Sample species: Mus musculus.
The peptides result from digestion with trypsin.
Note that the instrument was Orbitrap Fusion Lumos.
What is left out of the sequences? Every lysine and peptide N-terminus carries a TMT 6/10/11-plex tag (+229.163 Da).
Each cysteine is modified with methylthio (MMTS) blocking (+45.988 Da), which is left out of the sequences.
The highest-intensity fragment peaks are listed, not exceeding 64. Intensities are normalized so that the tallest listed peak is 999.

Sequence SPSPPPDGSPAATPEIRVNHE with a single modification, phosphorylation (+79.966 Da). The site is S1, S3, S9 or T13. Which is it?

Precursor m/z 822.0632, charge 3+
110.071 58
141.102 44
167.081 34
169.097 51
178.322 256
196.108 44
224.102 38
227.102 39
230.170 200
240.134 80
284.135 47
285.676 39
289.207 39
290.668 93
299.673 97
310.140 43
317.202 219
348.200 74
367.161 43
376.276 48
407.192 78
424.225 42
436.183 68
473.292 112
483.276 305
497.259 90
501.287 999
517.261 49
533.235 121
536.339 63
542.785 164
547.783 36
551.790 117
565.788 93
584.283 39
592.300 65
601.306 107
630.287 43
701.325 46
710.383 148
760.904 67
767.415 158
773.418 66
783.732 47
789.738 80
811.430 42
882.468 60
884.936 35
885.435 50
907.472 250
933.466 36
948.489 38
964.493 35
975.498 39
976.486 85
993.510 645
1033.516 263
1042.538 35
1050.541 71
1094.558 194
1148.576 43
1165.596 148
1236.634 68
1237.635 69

Assigned site S9: SPSPPPDGS[Phospho]PAATPEIRVNHE. It is S9, and not T13, that fits y9 at 1094.558, y10 at 1165.596 and y11 at 1236.634. A fit to b3 at 501.287, b7 at 907.472 and b8 at 964.493 is obtained with S9 and not with S3. There is a fit between b1 at 317.202, b3 at 501.287 and b7 at 907.472 and S9, and none between b1 at 317.202, b3 at 501.287 and b7 at 907.472 and S1.

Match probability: 0.99
Marked peaks: [(767.415, "y6"), (993.510, "y8"), (497.259, "y8 2+"), (1094.558, "y9"), (547.783, "y9 2+"), (1165.596, "y10"), (1236.634, "y11"), (317.202, "b1"), (501.287, "b3"), (907.472, "b7"), (964.493, "b8"), (1033.516, "b18 2+"), (975.498, "y8-H2O"), (976.486, "y8-NH3"), (1148.576, "y10-NH3"), (884.936, "y17-H3PO4 2+"), (933.466, "y18-H3PO4 2+"), (483.276, "b3-H2O"), (289.207, "a1"), (473.292, "a3"), (141.102, "internal PA-CO"), (169.097, "internal PA"), (227.102, "internal PE"), (240.134, "internal PAA"), (310.140, "internal PPD"), (367.161, "internal PPDG"), (407.192, "internal PPPD"), (110.071, "imm H"), (230.170, "tag ion"), (885.435, "y17-H3PO4 2+ M+1"), (1237.635, "y11 M+1")]